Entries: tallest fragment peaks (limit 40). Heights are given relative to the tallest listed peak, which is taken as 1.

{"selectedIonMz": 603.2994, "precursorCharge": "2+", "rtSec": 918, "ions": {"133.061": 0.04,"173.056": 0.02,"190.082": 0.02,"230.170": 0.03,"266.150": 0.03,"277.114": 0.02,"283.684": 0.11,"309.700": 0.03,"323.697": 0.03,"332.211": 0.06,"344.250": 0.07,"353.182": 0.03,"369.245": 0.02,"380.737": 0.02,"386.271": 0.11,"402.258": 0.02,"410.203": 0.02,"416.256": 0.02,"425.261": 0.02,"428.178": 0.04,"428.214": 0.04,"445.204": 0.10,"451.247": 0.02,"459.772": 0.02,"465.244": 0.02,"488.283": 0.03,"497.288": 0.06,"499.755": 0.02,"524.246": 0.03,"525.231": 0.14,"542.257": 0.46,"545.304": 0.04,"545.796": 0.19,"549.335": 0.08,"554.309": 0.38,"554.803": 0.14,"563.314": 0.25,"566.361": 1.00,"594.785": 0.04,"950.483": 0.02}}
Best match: (tmt)-RPT(ph)PPASGN 99%
Modified residues: a TMT 6/10/11-plex tag on the N-terminus and phosphorylation on T3; Molecular formula: C45[13C]4H82N14[15N]O18P; Precursor mass error: +3.2 ppm; Neutral mass: 1204.584 Da; Termini: one end was not made by the enzyme; Order taken from the database: P2-T3, P5-A6
Labelled peaks: 133.061 -> y1, 173.056 -> y2-NH3, 190.082 -> y2, 230.170 -> tag ion, 266.150 -> int PPA, 277.114 -> y3, 332.211 -> b4-H3PO4++, 353.182 -> int PPAS, 380.737 -> b5-H3PO4++, 386.271 -> b1, 410.203 -> int PPASG, 416.256 -> b6-H3PO4++, 428.178 -> y5-NH3, 445.204 -> y5, 459.772 -> b7-H3PO4++, 465.244 -> b6++, 488.283 -> b8-H3PO4++, 499.755 -> b7-H2O++, 524.246 -> y6-H2O, 525.231 -> y6-NH3, 542.257 -> y6, 554.309 -> precursor-H3PO4++, 566.361 -> b3-H3PO4, 594.785 -> precursor-NH3++

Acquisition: Sample species: Mus musculus. Enzyme: trypsin. Spectra were acquired on Orbitrap Fusion Lumos.